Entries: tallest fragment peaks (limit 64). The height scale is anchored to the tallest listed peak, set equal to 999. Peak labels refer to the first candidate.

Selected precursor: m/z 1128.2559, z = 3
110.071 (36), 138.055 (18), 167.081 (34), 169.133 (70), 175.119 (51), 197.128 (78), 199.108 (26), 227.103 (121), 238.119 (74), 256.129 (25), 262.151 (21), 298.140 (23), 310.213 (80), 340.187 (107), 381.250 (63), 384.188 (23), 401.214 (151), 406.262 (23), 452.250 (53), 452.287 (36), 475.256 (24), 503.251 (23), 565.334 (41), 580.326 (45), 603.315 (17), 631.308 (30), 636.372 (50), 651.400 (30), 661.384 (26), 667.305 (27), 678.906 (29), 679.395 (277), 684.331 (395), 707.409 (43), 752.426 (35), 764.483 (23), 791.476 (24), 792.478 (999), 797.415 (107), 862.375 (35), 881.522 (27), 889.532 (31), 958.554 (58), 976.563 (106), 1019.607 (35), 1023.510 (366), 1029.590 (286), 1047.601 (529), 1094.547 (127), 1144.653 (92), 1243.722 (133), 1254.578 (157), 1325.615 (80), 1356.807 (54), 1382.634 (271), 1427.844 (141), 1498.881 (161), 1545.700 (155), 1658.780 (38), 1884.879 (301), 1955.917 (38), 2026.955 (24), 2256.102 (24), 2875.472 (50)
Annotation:
175.119 → y1
401.214 → y3
684.331 → y6
797.415 → y7
1023.510 → y9
1094.547 → y10
1254.578 → y11
1325.615 → y12
1382.634 → y13
1545.700 → y14
1658.780 → y15
1884.879 → y17
1955.917 → y18
2026.955 → y19
406.262 → b1
580.326 → b3
679.395 → b4
792.478 → b5
889.532 → b6
976.563 → b7
1047.601 → b8
1144.653 → b9
1243.722 → b10
1356.807 → b11
1427.844 → b12
1498.881 → b13
384.188 → y3-NH3
667.305 → y6-NH3
503.251 → y9-H2O++
661.384 → b4-H2O
958.554 → b7-H2O
1029.590 → b8-H2O
651.400 → a4
764.483 → a5
1019.607 → a8
169.133 → internal-PV-CO
197.128 → internal-PV
199.108 → internal-PE-CO
227.103 → internal-PE
238.119 → internal-PSA-H2O
256.129 → internal-PSA
298.140 → internal-APE
310.213 → internal-VLP
340.187 → internal-PEL
381.250 → internal-APVL
452.250 → internal-PSAPV
452.287 → internal-PVLAA
565.334 → internal-PSAPVL
631.308 → internal-PELYGA
Candidates:
1) [+304.2071]-TSSVLPSAPVLAAPELYGAC[+57.0215]APELPGEPER, 99%
Chemical formula: C144[13C]7H241N35[15N]2O48S; Source protein: RB1-inducible coiled-coil protein 1 (Rb1cc1, D3ZHK4); Order taken from the database: P14-E15, P22-E23, P25-E27, P28-E29

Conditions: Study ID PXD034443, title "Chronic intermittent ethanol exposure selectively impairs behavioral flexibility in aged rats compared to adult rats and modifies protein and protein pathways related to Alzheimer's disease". The sample was taken from Rattus norvegicus. Experimental condition: material: hippocampus; time: aged (70 weeks old at start); tmt mix: ethanol gavage and water gavage rats; fraction: 1. Enzyme used for proteolysis: trypsin. Instrument: Q Exactive HF.